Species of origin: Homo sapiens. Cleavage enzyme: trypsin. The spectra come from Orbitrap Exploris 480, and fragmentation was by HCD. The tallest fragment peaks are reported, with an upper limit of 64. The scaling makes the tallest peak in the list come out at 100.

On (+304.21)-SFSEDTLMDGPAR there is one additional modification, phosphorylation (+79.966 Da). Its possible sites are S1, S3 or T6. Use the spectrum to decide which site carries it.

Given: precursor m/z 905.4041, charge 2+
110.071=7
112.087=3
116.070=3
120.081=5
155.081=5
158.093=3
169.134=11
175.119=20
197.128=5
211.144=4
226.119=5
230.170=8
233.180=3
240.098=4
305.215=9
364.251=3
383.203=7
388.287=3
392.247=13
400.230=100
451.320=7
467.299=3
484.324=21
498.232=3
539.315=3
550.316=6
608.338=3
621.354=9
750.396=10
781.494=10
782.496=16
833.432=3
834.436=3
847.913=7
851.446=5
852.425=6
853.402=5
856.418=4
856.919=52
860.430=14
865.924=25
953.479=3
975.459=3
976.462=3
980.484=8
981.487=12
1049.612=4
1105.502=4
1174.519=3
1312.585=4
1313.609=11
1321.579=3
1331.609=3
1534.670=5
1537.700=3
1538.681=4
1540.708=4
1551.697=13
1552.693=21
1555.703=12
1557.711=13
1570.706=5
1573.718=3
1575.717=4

(+304.21)-SFS(+79.97)EDTLMDGPAR, with S3 as the site. The signal assigned to b(1) at 392.247 and b(2) at 539.315 is compatible with S3 and not with S1. What is seen for y(8) at 860.430 and y(9) at 975.459 fits S3 and does not fit T6.

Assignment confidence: 0.99
Peak annotations: 400.230 is y(4); 175.119 is y(1); 860.430 is y(8); 392.247 is b(1); 305.215 is cleaved tag; 383.203 is y(4)-NH3; 226.119 is int. GPA; 120.081 is Imm-F; 856.418 is precursor-H3PO4 2+; 112.087 is Imm-R-NH3; 976.462 is y(9) M+1; 608.338 is b(3)-H3PO4; 158.093 is y(1)-NH3; 539.315 is b(2); 364.251 is a(1); 975.459 is y(9); 498.232 is y(5)-NH3